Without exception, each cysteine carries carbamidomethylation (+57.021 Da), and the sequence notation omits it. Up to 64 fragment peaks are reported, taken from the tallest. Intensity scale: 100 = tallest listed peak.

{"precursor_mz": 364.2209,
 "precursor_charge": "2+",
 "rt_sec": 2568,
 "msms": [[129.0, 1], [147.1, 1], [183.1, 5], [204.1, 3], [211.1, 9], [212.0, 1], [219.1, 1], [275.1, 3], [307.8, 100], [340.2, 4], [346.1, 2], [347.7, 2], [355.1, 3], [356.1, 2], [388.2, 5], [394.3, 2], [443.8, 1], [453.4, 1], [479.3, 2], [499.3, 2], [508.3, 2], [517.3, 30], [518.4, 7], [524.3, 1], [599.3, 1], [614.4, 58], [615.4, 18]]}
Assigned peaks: 204.1 (y2 +GK), 275.1 (y3 +A), 388.2 (y4 +I), 517.3 (y5 +E), 614.4 (y6 +P), 307.8 (y6^2), 211.1 (b2 +LP), 340.2 (b3 +E), 524.3 (b5 +IA), 183.1 (a2), 355.1 (precursor-18^2), 518.4 (y5+i), 615.4 (y6+i)
ID: LPEIAGK
Conf.: 0.99
Formula: C33H58N8O10
Monoisotopic mass: 726.4276 Da
Share of listed intensity explained: 92%
Bonds covered: 5 of 6
Source protein: Polyamine aminopropyltransferase (speE, A0A7W0BXX1)

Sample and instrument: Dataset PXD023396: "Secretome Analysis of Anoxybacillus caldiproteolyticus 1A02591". The sample was taken from Thermaerobacillus caldiproteolyticus. Conditions of this sample: strain: 1A02591; material: culture supernatant (secretome); medium: casein medium (0.3% casein, 0.2% yeast extract, artificial seawater, pH 7.5); time: 12 h growth at 55°C; extract: TCA/acetone precipitated proteins, trypsin digest; genome: JAEILW000000000. Enzyme used for proteolysis: trypsin. Mass spectrometer LTQ Orbitrap Elite, fragmentation CID. Fragments were measured at unit resolution, so match them within 0.5 m/z.